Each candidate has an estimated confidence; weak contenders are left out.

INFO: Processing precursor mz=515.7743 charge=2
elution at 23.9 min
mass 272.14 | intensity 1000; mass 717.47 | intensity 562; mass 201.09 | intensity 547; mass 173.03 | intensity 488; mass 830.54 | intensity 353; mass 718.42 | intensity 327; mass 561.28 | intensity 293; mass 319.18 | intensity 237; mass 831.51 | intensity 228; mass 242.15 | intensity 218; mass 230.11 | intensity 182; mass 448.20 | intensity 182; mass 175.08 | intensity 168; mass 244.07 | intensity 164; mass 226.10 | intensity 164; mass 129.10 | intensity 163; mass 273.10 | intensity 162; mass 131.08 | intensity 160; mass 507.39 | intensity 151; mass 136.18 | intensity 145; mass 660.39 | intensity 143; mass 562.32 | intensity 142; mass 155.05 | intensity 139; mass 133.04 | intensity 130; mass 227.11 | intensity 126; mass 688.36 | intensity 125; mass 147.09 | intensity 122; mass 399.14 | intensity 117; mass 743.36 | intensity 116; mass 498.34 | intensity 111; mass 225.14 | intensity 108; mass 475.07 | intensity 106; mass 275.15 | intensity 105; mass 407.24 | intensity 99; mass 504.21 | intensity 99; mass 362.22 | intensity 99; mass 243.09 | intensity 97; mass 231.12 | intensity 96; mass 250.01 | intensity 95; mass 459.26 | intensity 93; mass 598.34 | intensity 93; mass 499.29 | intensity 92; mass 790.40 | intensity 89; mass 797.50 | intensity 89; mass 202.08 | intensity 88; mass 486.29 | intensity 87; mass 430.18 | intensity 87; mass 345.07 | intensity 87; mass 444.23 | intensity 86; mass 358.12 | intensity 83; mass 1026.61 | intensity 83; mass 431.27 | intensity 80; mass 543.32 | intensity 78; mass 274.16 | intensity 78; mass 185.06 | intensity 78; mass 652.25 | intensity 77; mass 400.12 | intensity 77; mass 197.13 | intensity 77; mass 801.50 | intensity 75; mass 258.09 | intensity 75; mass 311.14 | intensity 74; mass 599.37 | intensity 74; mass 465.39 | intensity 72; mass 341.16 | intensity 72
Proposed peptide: AEIGVIEGDK [0.99]
Formula: C44H75N11O17; Calculated mass: 1029.5342 Da; Intensity explained: 49%; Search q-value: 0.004; Taxon: Mus musculus
Annotated peaks: 272.14 y5-H2O++; 717.47 y7; 201.09 b2; 173.03 a2; 830.54 y8; 718.42 y7 iso1; 561.28 y5; 319.18 y3; 831.51 y8 iso1; 448.20 y4; 129.10 y1-H2O; 660.39 y6; 562.32 y5 iso1; 147.09 y1; 430.18 y4-H2O; 543.32 y5-H2O

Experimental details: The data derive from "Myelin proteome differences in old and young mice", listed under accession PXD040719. The sample was taken from Mus musculus. The study asks how the peripheral nerve myelin proteome changes with ageing in mice. Myelin fractions were isolated from pooled sciatic nerves of young (2-3 months) and old (18 months) mice, with three pools per age, and analysed by label-free proteomics. Experimental condition: strain: C57BL/6J; material: sciatic nerve myelin fraction (pooled nerves); extract: myelin isolated by sucrose gradient ultracentrifugation. The digesting enzyme was trypsin. Instrument: Orbitrap Fusion Lumos; fragmentation: HCD. Fragment m/z values are accurate only to about 0.5.